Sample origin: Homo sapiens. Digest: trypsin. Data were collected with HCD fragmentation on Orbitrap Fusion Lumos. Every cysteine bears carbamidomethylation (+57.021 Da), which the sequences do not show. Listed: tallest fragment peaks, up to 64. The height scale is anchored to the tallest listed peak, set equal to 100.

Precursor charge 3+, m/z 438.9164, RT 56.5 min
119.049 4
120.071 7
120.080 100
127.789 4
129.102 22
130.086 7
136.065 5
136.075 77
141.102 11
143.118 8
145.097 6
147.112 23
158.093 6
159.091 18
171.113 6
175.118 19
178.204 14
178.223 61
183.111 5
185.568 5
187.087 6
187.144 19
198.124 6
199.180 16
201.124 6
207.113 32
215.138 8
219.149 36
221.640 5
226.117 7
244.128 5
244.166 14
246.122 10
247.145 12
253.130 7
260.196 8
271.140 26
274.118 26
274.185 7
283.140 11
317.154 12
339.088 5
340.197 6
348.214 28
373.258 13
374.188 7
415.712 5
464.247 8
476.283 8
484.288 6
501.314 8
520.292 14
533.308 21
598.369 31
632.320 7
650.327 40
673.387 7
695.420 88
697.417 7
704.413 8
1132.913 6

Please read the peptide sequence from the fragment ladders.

The precursor ion at m/z 438.9164 carries charge 3+, so its neutral mass is 1313.727 Da.

Starting from water plus a proton (19.018), the y series reads from the C-terminus:
y1 175.118: +156.100 = R
y2 274.185: +99.067 = V
y3 373.258: +99.073 = V
y4 501.314: +128.056 = Q
y5 598.369: +97.055 = P
y6 695.420: +97.051 = P
Last y ion to MH+: 619.31 = a gap, left open

That gives [619.31]PPQVVR; these steps do not settle the rest.

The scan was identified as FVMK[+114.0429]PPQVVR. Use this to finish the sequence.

The gap of 619.31 is FVMK[+114.0429], calculated 619.315.
The peptide's calculated mass is 1313.728 Da.

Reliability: confident
Fragment ions:
| m/z | ion |
|---|---|
| 120.080 | imm. F |
| 158.093 | y1-NH3 |
| 175.118 | y1 |
| 219.149 | a2 |
| 247.145 | b2 |
| 274.185 | y2 |
| 348.214 | y6++ |
| 373.258 | y3 |
| 484.288 | y4-NH3 |
| 501.314 | y4 |
| 598.369 | y5 |
| 695.420 | y6 |